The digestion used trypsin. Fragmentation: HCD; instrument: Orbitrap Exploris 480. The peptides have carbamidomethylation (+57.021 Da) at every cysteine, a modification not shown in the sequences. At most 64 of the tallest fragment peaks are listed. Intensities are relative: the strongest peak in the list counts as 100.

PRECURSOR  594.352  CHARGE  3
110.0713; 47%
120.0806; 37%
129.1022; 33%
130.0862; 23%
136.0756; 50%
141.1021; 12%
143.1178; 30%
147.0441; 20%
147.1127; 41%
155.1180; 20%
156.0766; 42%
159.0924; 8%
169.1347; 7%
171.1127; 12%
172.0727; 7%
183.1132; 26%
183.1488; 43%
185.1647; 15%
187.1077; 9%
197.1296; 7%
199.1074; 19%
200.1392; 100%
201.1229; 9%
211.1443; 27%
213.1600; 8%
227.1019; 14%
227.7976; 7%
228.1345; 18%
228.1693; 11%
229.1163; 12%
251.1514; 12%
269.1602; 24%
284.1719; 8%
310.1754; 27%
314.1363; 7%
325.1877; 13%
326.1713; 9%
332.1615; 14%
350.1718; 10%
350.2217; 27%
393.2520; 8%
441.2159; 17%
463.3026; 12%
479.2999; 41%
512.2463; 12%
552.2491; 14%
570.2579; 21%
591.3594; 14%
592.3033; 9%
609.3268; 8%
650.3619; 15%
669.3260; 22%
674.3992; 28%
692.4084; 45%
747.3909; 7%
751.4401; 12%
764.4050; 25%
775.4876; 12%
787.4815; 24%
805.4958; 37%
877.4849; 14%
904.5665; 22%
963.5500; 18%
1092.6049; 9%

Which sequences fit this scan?
LVHLQTLVLNGNPLLH 99%

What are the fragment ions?
110.07 [Imm-H], 156.08 [y1+], 185.16 [a2+], 213.16 [b2+], 251.15 [y2-H2O+], 269.16 [y2+], 325.19 [internal-NPL], 350.22 [b3+], 463.30 [b4+], 479.30 [y4+], 591.36 [b5+], 650.36 [y6+], 674.40 [b6-H2O+], 692.41 [b6+], 764.41 [y7+], 787.48 [b7-H2O+], 805.50 [b7+], 877.48 [y8+], 904.57 [b8+]

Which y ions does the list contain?
y1, y2, y4, y6, y7 and y8.

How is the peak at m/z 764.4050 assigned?
Peak at m/z 764.4050, assigned y7+: the last 7 residues (NGNPLLH), charge 1+.